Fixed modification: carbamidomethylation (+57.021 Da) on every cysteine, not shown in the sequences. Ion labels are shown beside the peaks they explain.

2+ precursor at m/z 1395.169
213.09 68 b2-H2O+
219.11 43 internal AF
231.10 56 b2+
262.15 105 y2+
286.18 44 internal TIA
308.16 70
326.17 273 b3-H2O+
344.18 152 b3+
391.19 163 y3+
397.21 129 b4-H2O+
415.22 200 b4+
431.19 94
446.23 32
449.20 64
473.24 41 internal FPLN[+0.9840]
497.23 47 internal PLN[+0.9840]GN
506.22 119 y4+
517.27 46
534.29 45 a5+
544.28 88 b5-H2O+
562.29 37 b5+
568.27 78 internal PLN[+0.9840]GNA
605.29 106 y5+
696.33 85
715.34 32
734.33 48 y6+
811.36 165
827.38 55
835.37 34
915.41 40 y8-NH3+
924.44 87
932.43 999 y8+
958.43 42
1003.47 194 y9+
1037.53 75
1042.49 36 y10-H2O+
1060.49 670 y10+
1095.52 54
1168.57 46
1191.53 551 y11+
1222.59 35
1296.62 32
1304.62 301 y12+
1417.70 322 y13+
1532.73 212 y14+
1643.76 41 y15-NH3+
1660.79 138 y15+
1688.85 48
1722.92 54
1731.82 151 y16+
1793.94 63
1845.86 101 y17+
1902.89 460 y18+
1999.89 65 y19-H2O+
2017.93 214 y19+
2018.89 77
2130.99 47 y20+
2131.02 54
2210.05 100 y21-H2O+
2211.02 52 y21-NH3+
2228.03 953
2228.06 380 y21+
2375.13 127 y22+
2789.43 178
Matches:
1. ETIAFPLN[+0.9840]GNAQDLLMGAPTEVDESR 99%
Formula: C119H189N31O44S; Calculated monoisotopic mass: 2788.3225 Da; Explained intensity: 74%; Bonds covered: 22 of 25; From protein: Aspartate--tRNA ligase (aspS, A0ABY3Z2Y7); Observed mass: 2788.323 Da; Order not fixed by the main ion series: E1-T2, P19-T20, S25-R26

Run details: The biological source of the sample is Streptomyces rimosus subsp. rimosus. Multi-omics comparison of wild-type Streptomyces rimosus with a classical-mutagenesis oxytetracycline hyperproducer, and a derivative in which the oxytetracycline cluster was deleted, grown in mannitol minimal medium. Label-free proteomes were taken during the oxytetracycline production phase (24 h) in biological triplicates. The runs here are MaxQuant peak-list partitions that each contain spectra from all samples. Conditions of this sample: material: cells. The sample was digested using trypsin. Run on Q Exactive HF. Where isotope peaks gave a fragment's charge, it was converted to its singly charged m/z.